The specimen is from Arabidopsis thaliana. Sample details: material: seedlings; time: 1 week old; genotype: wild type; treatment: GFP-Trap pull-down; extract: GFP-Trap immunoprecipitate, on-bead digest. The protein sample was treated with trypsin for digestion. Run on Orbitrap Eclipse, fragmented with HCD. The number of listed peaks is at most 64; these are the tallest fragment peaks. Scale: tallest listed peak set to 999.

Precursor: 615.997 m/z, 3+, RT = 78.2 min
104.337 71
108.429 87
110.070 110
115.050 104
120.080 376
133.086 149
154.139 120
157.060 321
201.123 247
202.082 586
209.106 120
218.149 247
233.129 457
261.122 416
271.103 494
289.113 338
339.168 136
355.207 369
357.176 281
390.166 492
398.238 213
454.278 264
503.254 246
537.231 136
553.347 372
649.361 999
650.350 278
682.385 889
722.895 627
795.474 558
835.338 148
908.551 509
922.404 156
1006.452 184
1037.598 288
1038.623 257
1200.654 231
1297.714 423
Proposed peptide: SNSLFPYELLEVVHAK (0.99)
Calculated monoisotopic mass: 1844.9672 Da
Matched intensity: 75%
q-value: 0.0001
Observed mass: 1844.969 Da
Peak annotations: 218.149: y2+, 355.207: y3+, 454.278: y4+, 553.347: y5+, 682.385: y6+, 795.474: y7+, 398.238: y7++, 908.551: y8+, 1037.598: y9+, 1200.654: y10+, 1297.714: y11+, 649.361: y11++, 722.895: y12++, 202.082: b2+, 289.113: b3+, 201.123: y2-NH3+, 271.103: b3-H2O+, 261.122: a3+, 390.166: PYE internal, 537.231: FPYE internal, 110.070: Imm-H, 120.080: Imm-F